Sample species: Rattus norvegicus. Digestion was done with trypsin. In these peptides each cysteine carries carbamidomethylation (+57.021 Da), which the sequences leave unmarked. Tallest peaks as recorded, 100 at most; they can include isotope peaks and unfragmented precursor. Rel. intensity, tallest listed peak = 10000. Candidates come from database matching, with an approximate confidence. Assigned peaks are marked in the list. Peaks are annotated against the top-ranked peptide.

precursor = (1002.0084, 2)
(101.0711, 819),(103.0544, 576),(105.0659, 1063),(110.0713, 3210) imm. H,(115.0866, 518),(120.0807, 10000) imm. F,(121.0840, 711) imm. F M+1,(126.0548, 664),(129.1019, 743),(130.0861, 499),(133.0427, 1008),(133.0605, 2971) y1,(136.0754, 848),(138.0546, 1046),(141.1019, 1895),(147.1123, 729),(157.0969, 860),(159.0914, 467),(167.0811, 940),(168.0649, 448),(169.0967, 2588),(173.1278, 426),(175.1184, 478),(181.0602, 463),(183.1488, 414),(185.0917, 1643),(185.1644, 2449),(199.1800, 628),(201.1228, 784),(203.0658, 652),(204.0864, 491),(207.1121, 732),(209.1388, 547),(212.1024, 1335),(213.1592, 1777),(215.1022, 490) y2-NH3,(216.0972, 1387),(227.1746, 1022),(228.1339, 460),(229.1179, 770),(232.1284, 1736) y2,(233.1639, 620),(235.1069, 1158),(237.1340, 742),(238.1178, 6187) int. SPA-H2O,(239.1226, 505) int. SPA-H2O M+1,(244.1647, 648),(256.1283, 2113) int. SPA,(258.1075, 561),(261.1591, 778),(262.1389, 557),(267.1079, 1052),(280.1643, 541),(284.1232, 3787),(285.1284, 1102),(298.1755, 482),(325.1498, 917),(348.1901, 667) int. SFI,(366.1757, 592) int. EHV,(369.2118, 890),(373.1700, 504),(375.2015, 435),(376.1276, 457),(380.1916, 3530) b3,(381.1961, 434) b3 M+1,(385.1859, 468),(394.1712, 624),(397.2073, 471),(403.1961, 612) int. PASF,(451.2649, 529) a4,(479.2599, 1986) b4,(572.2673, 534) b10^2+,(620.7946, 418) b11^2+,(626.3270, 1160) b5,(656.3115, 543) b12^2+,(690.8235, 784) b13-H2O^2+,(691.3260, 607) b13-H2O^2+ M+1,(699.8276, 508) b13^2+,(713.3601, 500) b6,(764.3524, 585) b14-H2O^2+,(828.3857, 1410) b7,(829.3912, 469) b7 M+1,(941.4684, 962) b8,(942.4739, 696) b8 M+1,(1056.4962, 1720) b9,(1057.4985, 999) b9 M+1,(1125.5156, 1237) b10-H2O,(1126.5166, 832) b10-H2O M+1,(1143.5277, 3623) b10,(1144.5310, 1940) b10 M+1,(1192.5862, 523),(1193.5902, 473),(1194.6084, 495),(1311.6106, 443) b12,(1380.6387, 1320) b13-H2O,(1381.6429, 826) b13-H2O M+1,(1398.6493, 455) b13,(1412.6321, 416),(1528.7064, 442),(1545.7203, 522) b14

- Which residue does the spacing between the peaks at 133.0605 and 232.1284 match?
  It works out to 99.0679, which fits valine (V) (residue mass 99.0684).

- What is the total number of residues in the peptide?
  The peptide is 18 residues long.

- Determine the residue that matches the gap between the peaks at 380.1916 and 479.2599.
  For a gap of 99.0683, the match is valine (V), with residue mass 99.0684.

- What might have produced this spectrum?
    IEHVFSDLDSPASFILVN [secure]